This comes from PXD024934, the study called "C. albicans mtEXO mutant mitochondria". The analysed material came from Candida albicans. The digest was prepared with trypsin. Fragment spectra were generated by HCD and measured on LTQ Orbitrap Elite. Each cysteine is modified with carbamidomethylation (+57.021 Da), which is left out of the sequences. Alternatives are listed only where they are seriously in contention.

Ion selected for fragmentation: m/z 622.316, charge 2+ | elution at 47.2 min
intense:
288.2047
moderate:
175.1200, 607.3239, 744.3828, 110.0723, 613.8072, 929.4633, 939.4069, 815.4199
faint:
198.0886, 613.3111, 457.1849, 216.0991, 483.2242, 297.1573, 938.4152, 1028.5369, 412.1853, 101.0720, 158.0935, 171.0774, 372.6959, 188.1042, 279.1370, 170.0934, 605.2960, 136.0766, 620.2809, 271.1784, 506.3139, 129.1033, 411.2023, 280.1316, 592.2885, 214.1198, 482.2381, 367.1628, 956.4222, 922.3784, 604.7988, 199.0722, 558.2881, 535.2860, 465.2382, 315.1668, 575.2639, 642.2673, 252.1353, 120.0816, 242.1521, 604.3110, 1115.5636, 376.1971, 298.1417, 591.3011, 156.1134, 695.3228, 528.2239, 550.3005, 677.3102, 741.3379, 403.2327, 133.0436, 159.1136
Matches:
1. QSVNAHGFDIR 0.99
Modified residues: none; Share of listed intensity explained: 82%; Protein match: NADH-ubiquinone oxidoreductase 78 kDa subunit, mitochondrial (CAALFM_CR10140WA, A0A1D8PU51); Protein's organism: Candida albicans; Neutral mass: 1242.617 Da; Order taken from the database: none
Assigned peaks: [(175.1200, "y1"), (288.2047, "y2"), (403.2327, "y3"), (550.3005, "y4"), (607.3239, "y5"), (744.3828, "y6"), (372.6959, "y6++"), (815.4199, "y7"), (929.4633, "y8"), (465.2382, "y8++"), (1028.5369, "y9"), (1115.5636, "y10"), (558.2881, "y10++"), (216.0991, "b2"), (315.1668, "b3"), (956.4222, "b9"), (158.0935, "y1-NH3"), (271.1784, "y2-NH3"), (198.0886, "b2-H2O"), (199.0722, "b2-NH3"), (297.1573, "b3-H2O"), (298.1417, "b3-NH3"), (411.2023, "b4-H2O"), (412.1853, "b4-NH3"), (482.2381, "b5-H2O"), (483.2242, "b5-NH3"), (620.2809, "b6-NH3"), (677.3102, "b7-NH3"), (938.4152, "b9-H2O"), (939.4069, "b9-NH3"), (101.0720, "a1"), (188.1042, "a2"), (613.3111, "parent-H2O++"), (613.8072, "parent-NH3++"), (214.1198, "int(VN)"), (457.1849, "int(HGFD)"), (110.0723, "imm H"), (120.0816, "imm F")]